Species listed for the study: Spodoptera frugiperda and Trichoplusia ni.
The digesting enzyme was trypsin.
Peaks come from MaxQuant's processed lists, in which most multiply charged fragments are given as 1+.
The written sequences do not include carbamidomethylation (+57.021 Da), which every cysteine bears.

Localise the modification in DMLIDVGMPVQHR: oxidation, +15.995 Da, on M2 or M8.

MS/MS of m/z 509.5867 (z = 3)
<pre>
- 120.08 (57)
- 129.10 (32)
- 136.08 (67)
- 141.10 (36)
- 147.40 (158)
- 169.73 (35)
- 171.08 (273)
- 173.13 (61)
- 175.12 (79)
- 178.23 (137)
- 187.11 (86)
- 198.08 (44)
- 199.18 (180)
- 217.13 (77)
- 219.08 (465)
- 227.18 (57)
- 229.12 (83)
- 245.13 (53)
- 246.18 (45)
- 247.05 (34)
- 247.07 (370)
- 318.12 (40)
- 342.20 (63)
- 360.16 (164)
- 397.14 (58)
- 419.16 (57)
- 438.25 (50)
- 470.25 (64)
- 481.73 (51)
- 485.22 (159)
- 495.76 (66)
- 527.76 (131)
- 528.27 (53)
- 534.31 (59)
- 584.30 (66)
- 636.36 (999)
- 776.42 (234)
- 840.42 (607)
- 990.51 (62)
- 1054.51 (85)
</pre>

Compatible with b2 at 247.07, b3 at 360.16 and y7 at 840.42: M8. Not compatible: M2. The modification lies on M8, hence DMLIDVGM[Oxidation]PVQHR.

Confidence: 99%
Peak annotations: 175.12 y1 | 636.36 y5 | 840.42 y7 | 470.25 y8++ | 1054.51 y9 | 527.76 y9++ | 584.30 y10++ | 247.07 b2 | 360.16 b3 | 776.42 y7-CH4SO | 438.25 y8-CH4SO++ | 990.51 y9-CH4SO | 495.76 y9-CH4SO++ | 219.08 a2 | 199.18 internal-LI-CO | 227.18 internal-LI | 229.12 internal-ID | 342.20 internal-LID | 419.16 internal-DVGM[Oxidation]